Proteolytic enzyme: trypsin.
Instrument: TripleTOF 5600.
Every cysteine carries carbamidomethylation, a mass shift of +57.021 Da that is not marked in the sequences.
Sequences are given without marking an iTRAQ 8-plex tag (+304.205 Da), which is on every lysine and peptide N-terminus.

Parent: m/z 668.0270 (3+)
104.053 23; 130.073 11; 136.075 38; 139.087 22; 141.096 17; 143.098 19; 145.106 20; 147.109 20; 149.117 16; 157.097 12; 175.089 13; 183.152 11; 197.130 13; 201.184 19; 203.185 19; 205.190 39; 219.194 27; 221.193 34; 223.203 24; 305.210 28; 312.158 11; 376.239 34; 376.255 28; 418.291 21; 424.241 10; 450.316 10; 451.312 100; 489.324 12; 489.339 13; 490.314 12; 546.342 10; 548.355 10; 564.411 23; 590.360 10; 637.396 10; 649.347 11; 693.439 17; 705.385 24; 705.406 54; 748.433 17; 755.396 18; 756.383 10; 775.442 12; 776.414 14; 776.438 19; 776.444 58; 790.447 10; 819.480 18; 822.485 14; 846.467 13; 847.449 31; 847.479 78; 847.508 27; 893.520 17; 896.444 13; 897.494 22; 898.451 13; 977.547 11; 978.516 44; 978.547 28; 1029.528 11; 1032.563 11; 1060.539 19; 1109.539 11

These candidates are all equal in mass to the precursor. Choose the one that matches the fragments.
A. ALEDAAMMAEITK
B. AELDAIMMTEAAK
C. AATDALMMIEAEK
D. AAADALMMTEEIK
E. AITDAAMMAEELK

Answer: E (AITDAAMMAEELK). b and y ions that find a matching peak: 3 for A, 2 for B, 5 for C, 5 for D and 12 for E.

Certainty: 99%
Labelled peaks:
- 104.053: immonium M
- 305.210: whole tag
- 376.255: b1+
- 451.312: y1+
- 489.339: b2+
- 564.411: y2+
- 649.347: y9++
- 693.439: y3+
- 705.406: b4+
- 776.444: b5+
- 819.480: a6+
- 822.485: y4+
- 847.479: b6+
- 893.520: y5+
- 978.516: b7+